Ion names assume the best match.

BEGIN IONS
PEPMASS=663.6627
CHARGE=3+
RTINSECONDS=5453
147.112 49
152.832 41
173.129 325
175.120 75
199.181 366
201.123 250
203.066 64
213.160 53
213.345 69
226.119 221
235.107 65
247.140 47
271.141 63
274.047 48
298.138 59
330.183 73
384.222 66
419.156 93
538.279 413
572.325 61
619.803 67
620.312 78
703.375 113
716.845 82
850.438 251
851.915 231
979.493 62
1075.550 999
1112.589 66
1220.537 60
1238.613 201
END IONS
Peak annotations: y1 +R at 175.120, y4 +FHL at 572.325, y5 +M at 703.375, y6 +F at 850.438, y8 +PQ at 1075.550, y8^2 at 538.279, y9 +Y at 1238.613, b2 +LS at 201.123, b3-H2O at 298.138, a2 at 173.129, int. SD at 203.066, int. PQ at 226.119, int. SF at 235.107
Ranking:
* LSDSFSLYPQFMFHLR isolated at M+1: good
Mods: none
Molecular formula: C94H134N22O24S
Calculated mass: 1986.9662 Da
Share of listed intensity explained: 66%
Backbone bonds with an ion: 7 of 15
Source protein: Protein transport protein Sec23B (SEC23B, Q15437)
Organism: Homo sapiens
Measured neutral mass: 1987.966 Da (M+1 peak)
Residues the ladder does not order: L1-S2, D3-L7, P9-Q10, F13-L15

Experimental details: The material is from Homo sapiens. Experimental condition: material: lung tissue; clinical group: lung adenocarcinoma tumor; method: nanoLC-MS/MS, Q Exactive Plus, data-dependent, label-free. Cleavage enzyme: trypsin. Fragmentation type: HCD.